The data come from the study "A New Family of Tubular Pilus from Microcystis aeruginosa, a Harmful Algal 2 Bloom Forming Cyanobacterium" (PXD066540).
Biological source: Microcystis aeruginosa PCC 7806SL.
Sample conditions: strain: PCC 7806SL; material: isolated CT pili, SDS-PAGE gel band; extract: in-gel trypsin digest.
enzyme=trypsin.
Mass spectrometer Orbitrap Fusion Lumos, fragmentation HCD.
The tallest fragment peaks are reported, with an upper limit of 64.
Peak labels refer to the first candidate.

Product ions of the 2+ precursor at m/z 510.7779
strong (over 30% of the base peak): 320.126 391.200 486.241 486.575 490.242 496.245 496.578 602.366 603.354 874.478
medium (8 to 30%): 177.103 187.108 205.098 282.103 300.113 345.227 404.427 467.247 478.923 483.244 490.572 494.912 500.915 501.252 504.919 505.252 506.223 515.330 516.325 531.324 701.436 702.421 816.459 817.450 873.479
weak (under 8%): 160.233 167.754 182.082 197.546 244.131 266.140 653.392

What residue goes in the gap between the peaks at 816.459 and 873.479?
That is a gap of 57.020, so it matches glycine (G) (residue mass 57.021).

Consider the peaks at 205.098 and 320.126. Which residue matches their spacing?
The two peaks differ by 115.028; this matches aspartate (D), residue mass 115.027.

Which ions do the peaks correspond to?
y3 = 345.227; y5 = 515.330; y6 = 602.366; y7 = 701.436; y8 = 816.459; y9 = 873.479; b2 = 205.098; b3 = 320.126; b5 = 506.223; a2 = 177.103; internal-VSG = 244.131

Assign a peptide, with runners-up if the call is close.
* FGDVSGIVRA	99%

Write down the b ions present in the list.
b2, b3 and b5.

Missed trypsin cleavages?
1 found, after R9.